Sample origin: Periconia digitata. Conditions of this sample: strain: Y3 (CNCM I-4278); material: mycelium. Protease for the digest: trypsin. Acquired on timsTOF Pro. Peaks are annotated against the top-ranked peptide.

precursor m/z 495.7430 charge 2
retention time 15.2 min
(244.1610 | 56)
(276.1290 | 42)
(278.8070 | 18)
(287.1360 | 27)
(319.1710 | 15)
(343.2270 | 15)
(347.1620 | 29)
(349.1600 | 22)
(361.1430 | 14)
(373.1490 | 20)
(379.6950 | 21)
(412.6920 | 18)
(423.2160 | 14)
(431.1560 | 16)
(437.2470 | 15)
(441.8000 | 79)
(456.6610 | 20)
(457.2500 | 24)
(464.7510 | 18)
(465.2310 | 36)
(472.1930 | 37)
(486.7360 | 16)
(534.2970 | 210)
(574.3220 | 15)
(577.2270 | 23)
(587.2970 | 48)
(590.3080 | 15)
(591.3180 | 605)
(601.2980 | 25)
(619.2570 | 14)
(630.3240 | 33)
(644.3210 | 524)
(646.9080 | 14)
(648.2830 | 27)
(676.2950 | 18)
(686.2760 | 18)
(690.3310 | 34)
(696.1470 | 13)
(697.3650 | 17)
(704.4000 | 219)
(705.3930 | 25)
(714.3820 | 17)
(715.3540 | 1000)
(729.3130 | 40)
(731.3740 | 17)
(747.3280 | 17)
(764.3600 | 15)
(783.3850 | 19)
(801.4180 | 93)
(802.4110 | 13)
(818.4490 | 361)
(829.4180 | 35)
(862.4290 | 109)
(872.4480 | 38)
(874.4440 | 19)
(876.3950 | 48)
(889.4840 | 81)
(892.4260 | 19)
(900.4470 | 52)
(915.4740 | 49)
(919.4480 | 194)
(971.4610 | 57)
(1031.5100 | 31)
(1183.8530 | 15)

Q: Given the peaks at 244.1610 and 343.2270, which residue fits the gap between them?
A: Peak-to-peak difference 99.0660; matches valine (V), residue mass 99.0684.

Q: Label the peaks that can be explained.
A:
244.1610	y2
276.1290	b3
319.1710	a4
343.2270	y3
347.1620	b4
486.7360	precursor-H2O++
587.2970	y5
644.3210	y6
697.3650	y7-H2O
715.3540	y7
729.3130	b8-H2O
747.3280	b8
862.4290	y8
919.4480	y9

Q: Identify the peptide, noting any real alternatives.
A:
#1 AGFAGEDVPK [almost certain]

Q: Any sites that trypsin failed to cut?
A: None present.